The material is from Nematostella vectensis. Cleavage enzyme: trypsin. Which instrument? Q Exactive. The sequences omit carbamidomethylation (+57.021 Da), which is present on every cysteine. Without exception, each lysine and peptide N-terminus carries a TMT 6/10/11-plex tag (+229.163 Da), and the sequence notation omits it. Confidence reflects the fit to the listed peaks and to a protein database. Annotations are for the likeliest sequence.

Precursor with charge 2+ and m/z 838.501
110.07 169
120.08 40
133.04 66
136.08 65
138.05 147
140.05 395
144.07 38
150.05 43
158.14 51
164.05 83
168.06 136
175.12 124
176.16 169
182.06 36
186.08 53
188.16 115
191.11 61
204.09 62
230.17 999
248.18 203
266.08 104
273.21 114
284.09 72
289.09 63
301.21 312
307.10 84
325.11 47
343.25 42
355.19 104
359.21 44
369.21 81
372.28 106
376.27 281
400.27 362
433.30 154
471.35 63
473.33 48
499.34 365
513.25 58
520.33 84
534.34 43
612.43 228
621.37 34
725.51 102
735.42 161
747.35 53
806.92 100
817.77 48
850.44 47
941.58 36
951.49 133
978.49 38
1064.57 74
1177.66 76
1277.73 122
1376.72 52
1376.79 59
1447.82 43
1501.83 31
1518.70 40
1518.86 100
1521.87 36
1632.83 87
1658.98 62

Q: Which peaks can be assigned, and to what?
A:
230.17: tag ion
273.21: a1
301.21: b1
372.28: a2
376.27: y1
400.27: b2
433.30: y2
471.35: a3
499.34: b3
520.33: y3
612.43: b4
621.37: y4
725.51: b5
735.42: y5
850.44: y6
941.58: b7
951.49: y7
1064.57: y8
1177.66: y9

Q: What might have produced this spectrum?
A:
* AVVIITDNTSGK, probability 0.99